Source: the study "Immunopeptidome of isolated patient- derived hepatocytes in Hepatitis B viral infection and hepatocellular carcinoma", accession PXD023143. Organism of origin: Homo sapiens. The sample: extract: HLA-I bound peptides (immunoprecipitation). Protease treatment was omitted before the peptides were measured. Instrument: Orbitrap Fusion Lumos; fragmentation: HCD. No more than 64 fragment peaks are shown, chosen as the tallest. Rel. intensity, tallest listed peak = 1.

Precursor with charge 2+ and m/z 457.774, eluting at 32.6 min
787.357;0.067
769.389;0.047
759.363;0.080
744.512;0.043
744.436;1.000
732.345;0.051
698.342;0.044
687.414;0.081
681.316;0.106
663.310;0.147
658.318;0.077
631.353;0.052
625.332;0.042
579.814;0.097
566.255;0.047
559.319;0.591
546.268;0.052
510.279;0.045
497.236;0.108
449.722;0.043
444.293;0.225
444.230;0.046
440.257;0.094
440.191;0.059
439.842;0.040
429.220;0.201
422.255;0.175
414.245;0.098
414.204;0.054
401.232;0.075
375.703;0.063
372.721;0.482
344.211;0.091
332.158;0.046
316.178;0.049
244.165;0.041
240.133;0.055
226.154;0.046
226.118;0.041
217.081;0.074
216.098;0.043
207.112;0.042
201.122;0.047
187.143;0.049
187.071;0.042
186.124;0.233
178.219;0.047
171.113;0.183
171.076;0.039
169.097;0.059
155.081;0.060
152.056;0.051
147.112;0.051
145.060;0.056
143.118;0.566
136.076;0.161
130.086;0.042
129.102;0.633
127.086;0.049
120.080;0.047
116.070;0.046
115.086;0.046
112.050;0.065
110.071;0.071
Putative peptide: AVGKDGRVI
Assignment confidence: 99%
Modifications: none | Explained intensity: 48% | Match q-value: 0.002 | From protein: Carbamoyl-phosphate synthase [ammonia], mitochondrial (CPS1, P31327) | Residues: 1180-1188 | Precursor neutral mass: 913.533 Da
Assigned peaks: 143.118 -> a2 | 171.113 -> b2 | 186.124 -> internal-GK | 344.211 -> y6²⁺ | 372.721 -> y7²⁺ | 422.255 -> y8²⁺ | 444.293 -> y4 | 559.319 -> y5 | 687.414 -> y6 | 744.436 -> y7